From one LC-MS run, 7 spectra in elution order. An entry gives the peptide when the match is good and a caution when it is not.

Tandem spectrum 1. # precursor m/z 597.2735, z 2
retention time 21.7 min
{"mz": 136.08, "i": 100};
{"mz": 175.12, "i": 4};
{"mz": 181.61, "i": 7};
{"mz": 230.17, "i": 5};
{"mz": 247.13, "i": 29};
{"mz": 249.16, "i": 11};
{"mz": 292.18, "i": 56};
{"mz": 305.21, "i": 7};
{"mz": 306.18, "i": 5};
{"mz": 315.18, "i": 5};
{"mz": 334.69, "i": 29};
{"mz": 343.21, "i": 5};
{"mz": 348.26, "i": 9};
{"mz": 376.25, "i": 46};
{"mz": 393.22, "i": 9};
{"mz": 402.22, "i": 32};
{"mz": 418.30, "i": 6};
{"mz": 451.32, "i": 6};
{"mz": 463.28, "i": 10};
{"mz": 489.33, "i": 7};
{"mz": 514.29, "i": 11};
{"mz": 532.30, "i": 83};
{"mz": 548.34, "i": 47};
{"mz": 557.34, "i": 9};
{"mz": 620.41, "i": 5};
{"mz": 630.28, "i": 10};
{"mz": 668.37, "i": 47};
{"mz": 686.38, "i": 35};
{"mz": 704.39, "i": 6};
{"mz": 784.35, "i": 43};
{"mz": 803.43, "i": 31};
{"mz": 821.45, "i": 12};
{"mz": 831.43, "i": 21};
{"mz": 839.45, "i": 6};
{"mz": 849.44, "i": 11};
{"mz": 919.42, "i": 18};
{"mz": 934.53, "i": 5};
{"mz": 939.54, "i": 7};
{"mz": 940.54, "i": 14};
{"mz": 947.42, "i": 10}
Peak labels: 136.08 (imm Y); 532.30 (b3-H3PO4); 376.25 (b1); 784.35 (b5); 686.38 (b5-H3PO4); 247.13 (y2); 919.42 (a6); 849.44 (b6-H3PO4); 630.28 (b3); 947.42 (b6); 463.28 (b2); 348.26 (a1); 305.21 (cleaved tag)
Top hit: (tmtpro)-ASS(ph)PGYID, near certain, 99%
Intensity explained: 50%
Taxon: Homo sapiens
Order not fixed by the main ion series: P4-G5, I7-D8

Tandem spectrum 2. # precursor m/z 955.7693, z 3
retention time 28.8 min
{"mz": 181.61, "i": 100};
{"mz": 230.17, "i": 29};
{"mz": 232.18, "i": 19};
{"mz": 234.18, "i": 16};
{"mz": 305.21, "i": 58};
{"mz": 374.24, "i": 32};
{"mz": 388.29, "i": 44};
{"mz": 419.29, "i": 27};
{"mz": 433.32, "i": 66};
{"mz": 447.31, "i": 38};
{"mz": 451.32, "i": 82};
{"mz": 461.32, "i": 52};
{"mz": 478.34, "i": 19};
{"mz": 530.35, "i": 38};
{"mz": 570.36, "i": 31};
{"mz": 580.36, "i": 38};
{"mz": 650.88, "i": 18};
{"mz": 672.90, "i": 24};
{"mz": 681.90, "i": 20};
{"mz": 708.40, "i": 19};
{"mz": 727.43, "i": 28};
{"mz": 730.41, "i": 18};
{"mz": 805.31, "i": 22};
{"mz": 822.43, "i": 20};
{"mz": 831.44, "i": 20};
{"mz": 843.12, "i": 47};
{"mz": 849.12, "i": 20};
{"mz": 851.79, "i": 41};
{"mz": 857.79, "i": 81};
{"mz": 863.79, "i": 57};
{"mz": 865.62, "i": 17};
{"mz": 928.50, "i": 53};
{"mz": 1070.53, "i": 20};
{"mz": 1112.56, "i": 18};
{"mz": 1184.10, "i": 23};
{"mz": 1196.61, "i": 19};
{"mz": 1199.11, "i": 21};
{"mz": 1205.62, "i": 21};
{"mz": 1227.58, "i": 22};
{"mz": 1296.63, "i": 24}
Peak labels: 451.32 (y1); 305.21 (cleaved tag); 928.50 (y5); 461.32 (b1); 447.31 (b2++); 580.36 (y2); 530.35 (b4-H3PO4++); 727.43 (y3); 1227.58 (y8-H3PO4); 1112.56 (y7-H3PO4); 865.62 (a2)
Top hit: (tmtpro)-RK(tmtpro)PS(ph)TS(ph)DDS(ph)DSNFEK(tmtpro), likely, 65%; else (tmtpro)-RK(tmtpro)PS(ph)T(ph)SDDS(ph)DSNFEK(tmtpro), long shot, 25%
Taxon: Homo sapiens

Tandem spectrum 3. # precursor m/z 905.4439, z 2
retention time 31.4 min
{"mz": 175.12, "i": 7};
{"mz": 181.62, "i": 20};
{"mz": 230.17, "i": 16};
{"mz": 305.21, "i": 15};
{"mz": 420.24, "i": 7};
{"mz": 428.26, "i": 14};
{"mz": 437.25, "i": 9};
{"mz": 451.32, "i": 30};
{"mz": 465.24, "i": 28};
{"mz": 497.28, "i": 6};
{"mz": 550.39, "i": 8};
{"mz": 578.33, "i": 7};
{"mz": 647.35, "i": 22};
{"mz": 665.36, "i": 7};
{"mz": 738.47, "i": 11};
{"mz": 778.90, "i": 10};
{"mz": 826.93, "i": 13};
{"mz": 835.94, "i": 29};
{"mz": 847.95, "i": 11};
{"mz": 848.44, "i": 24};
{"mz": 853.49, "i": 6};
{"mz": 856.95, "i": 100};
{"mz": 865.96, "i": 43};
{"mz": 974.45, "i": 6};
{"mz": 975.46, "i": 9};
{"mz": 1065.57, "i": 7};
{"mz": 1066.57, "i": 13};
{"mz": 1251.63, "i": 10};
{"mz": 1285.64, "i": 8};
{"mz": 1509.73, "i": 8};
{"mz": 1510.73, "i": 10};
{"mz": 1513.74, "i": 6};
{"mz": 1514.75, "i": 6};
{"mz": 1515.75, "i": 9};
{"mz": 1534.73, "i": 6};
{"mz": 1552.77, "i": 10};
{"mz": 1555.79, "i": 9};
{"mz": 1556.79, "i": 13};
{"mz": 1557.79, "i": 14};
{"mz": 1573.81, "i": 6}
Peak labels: 451.32 (y1); 465.24 (b1); 647.35 (b3-H3PO4); 305.21 (cleaved tag); 738.47 (y4); 437.25 (a1); 550.39 (y2); 578.33 (b2); 1065.57 (y7); 974.45 (b6-H3PO4); 853.49 (y5)
Top hit: (tmtpro)-C(cam)LS(ph)PDDSTVK(tmtpro), very likely, 90%
Intensity explained: 25%
Taxon: Homo sapiens
Order not fixed by the main ion series: P4-D5, S7-T8

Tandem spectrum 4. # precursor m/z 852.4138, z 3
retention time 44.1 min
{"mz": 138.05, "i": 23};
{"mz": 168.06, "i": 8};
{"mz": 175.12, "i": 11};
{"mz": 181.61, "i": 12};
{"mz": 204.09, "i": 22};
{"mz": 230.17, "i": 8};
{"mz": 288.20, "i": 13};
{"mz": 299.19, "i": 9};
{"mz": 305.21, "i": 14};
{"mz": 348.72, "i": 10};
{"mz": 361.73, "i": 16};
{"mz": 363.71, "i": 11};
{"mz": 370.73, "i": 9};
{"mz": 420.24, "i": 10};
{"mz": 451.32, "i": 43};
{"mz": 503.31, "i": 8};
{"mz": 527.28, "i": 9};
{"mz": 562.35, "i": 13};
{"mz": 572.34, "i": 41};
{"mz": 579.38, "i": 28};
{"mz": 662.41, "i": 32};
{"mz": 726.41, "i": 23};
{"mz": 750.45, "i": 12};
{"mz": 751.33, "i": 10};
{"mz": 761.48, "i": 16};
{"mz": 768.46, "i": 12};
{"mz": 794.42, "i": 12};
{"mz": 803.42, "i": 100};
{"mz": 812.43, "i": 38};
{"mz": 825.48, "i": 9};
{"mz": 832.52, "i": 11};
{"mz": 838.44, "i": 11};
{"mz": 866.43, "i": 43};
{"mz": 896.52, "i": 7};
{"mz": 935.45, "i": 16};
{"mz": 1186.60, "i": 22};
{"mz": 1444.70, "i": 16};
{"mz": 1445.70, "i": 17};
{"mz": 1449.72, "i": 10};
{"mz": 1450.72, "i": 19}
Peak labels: 866.43 (b5); 451.32 (y1); 572.34 (b3-H3PO4); 662.41 (y3-CH4SO); 579.38 (y2); 726.41 (y3); 935.45 (b6-H2O); 761.48 (y4-CH4SO); 305.21 (cleaved tag); 562.35 (y2-NH3); 768.46 (b5-H3PO4); 838.44 (a5); 832.52 (y5-CH4SO); 363.71 (y3++); 825.48 (y4); 503.31 (b2); 896.52 (y5)
Top hit: (tmtpro)-PTS(ph)PVSTDSNMSAAVM(ox)QK(tmtpro), very likely, 90%
Intensity explained: 45%
Taxon: Homo sapiens
Order not fixed by the main ion series: P1-T2, S3-V5, S6-A13

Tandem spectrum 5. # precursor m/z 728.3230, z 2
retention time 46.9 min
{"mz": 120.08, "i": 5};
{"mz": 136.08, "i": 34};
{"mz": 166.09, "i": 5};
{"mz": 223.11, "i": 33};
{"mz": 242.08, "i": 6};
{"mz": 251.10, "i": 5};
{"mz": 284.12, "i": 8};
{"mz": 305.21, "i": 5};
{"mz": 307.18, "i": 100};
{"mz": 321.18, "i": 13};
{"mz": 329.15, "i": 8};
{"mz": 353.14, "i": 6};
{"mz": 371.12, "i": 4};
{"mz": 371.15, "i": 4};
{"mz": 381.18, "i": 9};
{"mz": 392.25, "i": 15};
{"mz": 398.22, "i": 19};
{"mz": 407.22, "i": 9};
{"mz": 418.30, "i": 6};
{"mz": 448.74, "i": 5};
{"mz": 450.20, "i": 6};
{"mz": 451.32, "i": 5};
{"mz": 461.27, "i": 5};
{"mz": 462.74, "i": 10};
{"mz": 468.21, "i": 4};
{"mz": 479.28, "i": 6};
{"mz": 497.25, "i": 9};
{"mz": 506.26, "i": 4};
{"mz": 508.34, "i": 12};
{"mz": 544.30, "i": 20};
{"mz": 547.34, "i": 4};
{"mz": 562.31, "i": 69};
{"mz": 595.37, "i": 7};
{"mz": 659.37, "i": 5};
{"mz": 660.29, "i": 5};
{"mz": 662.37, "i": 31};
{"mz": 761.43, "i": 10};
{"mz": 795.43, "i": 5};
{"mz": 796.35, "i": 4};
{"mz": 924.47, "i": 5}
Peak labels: 562.31 (b3-H3PO4); 136.08 (imm Y); 392.25 (b1); 381.18 (int(PPGE)); 329.15 (y2); 284.12 (int(PGE)); 479.28 (b2); 305.21 (cleaved tag); 659.37 (b4-H3PO4); 120.08 (imm F); 461.27 (b2-H2O); 660.29 (b3); 166.09 (y1); 796.35 (y7); 371.15 (int(PGES)); 468.21 (int(PPGES))
Top hit: (tmtpro)-SST(ph)PPGESYF, very likely, 95%
Intensity explained: 36%
Taxon: Homo sapiens
Order not fixed by the main ion series: P4-S8

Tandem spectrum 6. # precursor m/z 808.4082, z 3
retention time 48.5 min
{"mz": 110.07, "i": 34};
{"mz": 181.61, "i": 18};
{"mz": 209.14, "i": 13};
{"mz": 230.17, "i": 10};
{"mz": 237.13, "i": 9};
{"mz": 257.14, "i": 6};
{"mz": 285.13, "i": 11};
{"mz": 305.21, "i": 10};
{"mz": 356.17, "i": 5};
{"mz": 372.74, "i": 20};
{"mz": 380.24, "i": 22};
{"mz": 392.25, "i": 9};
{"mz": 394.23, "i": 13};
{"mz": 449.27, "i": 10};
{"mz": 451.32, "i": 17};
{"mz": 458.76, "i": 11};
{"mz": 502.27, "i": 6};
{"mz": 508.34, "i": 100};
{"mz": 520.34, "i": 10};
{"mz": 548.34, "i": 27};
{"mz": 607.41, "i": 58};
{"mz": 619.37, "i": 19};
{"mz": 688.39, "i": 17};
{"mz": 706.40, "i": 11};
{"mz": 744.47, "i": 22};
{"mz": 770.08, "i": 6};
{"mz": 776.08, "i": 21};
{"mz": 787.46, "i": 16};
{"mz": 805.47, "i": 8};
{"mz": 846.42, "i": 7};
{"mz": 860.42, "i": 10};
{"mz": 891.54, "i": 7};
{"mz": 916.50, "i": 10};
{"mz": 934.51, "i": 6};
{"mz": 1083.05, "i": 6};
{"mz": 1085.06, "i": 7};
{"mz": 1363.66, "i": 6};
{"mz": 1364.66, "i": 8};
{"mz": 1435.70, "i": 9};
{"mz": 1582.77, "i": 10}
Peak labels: 508.34 (y2); 607.41 (y3); 110.07 (imm H); 548.34 (b3); 744.47 (y4); 372.74 (y4++); 619.37 (b4); 688.39 (b5-H2O); 451.32 (y1); 787.46 (b6-H2O); 209.14 (int(HV-CO)); 706.40 (b5); 285.13 (int(FH)); 305.21 (cleaved tag); 916.50 (b7-H2O); 449.27 (b2); 520.34 (a3); 392.25 (b1); 237.13 (int(HV)); 1364.66 (b12-H3PO4 iso1); 805.47 (b6); 891.54 (y5); 934.51 (b7); 1363.66 (b12-H3PO4); 257.14 (int(FH-CO)); 356.17 (int(AFH))
Top hit: (tmtpro)-SGVASVES(ph)SSGEAFHVGK(tmtpro), likely, 70%; else (tmtpro)-SGVASVESS(ph)SGEAFHVGK(tmtpro), long shot, 15%; else (tmtpro)-SGVASVESSS(ph)GEAFHVGK(tmtpro), long shot, 10%
Taxon: Bos taurus

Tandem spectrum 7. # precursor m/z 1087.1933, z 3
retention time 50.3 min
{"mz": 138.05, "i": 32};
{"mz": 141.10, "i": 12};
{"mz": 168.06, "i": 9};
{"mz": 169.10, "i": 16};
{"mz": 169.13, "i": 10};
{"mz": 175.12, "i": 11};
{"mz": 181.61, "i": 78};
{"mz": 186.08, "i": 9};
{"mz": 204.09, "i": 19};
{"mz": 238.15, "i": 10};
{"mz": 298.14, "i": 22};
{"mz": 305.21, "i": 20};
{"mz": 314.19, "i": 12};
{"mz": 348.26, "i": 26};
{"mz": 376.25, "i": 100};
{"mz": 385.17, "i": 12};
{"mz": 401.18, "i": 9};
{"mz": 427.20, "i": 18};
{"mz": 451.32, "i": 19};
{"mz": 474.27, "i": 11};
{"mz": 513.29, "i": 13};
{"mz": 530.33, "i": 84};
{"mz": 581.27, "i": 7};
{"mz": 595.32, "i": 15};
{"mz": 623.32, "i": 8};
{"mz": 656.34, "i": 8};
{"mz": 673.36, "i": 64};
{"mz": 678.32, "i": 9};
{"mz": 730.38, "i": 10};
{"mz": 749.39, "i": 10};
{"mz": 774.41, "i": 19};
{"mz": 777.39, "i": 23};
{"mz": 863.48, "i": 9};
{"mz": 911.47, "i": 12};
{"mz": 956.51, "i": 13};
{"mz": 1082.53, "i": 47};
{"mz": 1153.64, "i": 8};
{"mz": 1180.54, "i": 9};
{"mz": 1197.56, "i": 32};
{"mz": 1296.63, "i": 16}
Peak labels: 376.25 (b1); 530.33 (b3); 673.36 (y6); 1082.53 (y10); 1197.56 (y11); 348.26 (a1); 298.14 (int(PAE)); 305.21 (cleaved tag); 774.41 (y7); 169.10 (int(PA)); 1296.63 (y12); 956.51 (b7-H3PO4); 141.10 (int(PA-CO)); 385.17 (int(PAES)); 911.47 (y8); 175.12 (y1); 1180.54 (y11-NH3); 656.34 (y6-NH3)
Top hit: (tmtpro)-APGPPYS(ph)PVPAESESLVN(deam)GNHTPQTATR, very likely, 90%
Intensity explained: 60%
Taxon: Homo sapiens
Order not fixed by the main ion series: P2-G3, P4-L16, G19-N20, P23-T27

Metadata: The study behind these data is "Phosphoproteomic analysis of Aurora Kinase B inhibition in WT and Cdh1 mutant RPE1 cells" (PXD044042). Taxonomy: Homo sapiens. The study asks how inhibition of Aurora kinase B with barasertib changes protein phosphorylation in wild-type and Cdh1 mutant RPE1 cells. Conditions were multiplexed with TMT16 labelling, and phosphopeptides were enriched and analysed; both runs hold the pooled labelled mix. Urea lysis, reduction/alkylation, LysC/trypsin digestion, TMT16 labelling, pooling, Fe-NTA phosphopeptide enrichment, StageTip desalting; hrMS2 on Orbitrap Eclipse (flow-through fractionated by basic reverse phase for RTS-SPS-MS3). The protease here was trypsin. The spectra come from Orbitrap Eclipse, and fragmentation was by HCD.